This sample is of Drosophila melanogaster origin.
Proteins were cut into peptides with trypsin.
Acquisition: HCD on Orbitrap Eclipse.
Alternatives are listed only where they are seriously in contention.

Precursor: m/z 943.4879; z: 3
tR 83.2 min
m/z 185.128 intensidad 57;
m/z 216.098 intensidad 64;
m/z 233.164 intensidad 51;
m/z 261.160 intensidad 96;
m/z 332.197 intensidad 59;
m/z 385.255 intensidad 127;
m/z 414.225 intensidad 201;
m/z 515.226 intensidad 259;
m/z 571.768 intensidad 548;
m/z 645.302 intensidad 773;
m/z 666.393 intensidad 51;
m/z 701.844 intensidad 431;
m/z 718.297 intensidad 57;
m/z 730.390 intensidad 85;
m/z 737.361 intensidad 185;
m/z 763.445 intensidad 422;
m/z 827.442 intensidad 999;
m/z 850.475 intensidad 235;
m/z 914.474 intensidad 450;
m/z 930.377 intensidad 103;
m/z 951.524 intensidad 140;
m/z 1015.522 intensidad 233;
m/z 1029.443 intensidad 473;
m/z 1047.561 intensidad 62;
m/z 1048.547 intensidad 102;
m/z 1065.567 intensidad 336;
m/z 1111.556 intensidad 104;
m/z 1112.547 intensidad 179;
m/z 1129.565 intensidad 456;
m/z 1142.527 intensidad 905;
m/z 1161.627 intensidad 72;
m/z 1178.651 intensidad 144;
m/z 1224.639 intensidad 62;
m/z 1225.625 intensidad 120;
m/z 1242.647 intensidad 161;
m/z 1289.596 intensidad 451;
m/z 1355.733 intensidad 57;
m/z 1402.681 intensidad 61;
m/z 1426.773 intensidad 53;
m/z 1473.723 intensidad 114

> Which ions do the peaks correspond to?
int(LA) (185.13), int(NT) (216.10), int(LF-CO) (233.16), int(LF) (261.16), int(FLA) (332.20), y3 (385.26), y7^2 (414.23), y6-CH4SO (666.39), b6 (718.30), y6 (730.39), y7-CH4SO (763.45), y7 (827.44), y8-CH4SO (850.48), y8 (914.47), b8 (930.38), y9-CH4SO (951.52), y9 (1015.52), b9 (1029.44), y19-NH3^2 (1047.56), y10-CH4SO (1065.57), y10-H2O (1111.56), y10-NH3 (1112.55), y10 (1129.57), b10 (1142.53), y11-CH4SO (1178.65), y11-H2O (1224.64), y11-NH3 (1225.63), y11 (1242.65), b11 (1289.60), y12 (1355.73), b12 (1402.68), y13 (1426.77), b13 (1473.72)

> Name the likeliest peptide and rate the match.
* FPAQNC(cam)PDVLFLALLNTSPPM(ox)TPLR - strong, 95%
* PFAQNC(cam)PDVLFLALLNTSPPM(ox)TPLR - very weak, 5%
The peaks leave doubt about the order of one residue pair.

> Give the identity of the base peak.
m/z 827.442 is labelled y7, which refers to the last 7 residues (PPMTPLR), charge 1+.

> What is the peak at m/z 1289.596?
You are looking at b11 at m/z 1289.596, which corresponds to the first 11 residues (FPAQNCPDVLF), charge 1+.

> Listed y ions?
y3, y6, y7, y8, y9, y10, y11, y12 and y13.

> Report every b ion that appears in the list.
b6, b8, b9, b10, b11, b12 and b13.